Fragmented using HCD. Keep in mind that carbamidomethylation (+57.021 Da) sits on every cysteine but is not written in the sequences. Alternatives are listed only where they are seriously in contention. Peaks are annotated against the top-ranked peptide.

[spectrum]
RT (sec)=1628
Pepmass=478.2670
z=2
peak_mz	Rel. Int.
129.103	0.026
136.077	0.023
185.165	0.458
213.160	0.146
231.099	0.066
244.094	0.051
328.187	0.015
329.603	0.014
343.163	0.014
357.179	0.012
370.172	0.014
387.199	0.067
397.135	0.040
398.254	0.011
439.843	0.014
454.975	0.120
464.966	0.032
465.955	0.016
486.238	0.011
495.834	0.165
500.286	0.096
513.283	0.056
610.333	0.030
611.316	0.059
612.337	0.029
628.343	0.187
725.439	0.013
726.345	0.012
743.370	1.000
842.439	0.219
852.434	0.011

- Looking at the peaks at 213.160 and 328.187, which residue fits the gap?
  The step is 115.027; aspartate (D) has residue mass 115.027 and matches it.

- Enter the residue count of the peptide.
  Residue count: 8.

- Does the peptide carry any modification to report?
  None.

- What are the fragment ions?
  - a2, 185.165
- b2, 213.160
- y2, 231.099
- internal DQ, 244.094
- b3, 328.187
- internal VDQ, 343.163
- internal DQI, 357.179
- y3-NH3, 370.172
- y3, 387.199
- internal QIR, 398.254
- y4, 500.286
- internal DQIR, 513.283
- y5-H2O, 610.333
- y5-NH3, 611.316
- y5, 628.343
- b6, 725.439
- y6-NH3, 726.345
- y6, 743.370
- y7, 842.439

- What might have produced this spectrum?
  IVDQIRPD
Confidence in the match: near certain

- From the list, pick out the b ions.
  b2, b3 and b6.

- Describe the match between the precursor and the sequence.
  Using the theoretical m/z of 478.2640, one obtains an error of +6.3 ppm.

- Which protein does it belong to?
  Probable ATP-dependent RNA helicase DDX5 (DDX5, P17844), residues 265 to 272; the same sequence is also encoded elsewhere (other genes: 1).

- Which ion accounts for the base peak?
  m/z 743.370 is identified as y6, representing the last 6 residues (DQIRPD), charge 1+.